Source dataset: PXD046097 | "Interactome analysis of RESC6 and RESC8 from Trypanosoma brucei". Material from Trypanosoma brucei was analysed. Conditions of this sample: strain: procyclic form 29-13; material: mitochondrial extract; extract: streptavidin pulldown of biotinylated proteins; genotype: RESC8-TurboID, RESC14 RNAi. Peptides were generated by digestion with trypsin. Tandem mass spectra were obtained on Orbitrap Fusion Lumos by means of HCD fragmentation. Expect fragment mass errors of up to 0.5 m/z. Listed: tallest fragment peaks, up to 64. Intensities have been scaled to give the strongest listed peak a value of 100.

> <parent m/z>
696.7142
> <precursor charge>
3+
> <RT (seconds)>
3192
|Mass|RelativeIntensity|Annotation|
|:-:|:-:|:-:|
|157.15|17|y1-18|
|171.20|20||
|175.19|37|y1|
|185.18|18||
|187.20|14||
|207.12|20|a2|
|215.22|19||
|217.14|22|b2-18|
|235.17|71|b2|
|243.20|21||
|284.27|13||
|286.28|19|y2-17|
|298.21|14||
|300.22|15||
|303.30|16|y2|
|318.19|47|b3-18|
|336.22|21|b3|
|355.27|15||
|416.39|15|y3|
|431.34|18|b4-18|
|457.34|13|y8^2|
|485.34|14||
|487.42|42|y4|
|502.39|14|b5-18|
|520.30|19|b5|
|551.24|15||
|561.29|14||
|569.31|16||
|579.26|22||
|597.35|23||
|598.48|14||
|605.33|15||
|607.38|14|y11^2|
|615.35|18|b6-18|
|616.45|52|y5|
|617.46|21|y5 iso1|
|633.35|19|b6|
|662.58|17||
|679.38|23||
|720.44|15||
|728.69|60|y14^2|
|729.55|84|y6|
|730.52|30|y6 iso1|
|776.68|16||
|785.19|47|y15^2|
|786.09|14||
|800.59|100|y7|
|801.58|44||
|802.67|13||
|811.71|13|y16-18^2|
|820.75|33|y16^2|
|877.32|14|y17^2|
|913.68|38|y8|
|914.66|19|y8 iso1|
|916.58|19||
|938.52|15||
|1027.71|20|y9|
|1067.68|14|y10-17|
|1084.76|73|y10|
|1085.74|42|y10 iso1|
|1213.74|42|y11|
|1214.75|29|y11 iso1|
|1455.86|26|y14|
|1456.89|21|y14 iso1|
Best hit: M[Oxidation]STLALGGQEGNLALEALKR
Certainty: firm, 99%
Other possibilities: none close
Modifications: oxidation on M1; Elemental formula: C88H154N26O30S; Monoisotopic mass: 2087.1045 Da; Precursor error: +7.8 ppm; Intensity explained: 73%; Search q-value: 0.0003; Protein: Uncharacterized protein (Tb11.47.0024, Q387C7); Species: Trypanosoma brucei; Measured neutral mass: 2087.121 Da; Residues whose order the peaks leave open: M1-S2, G7-Q9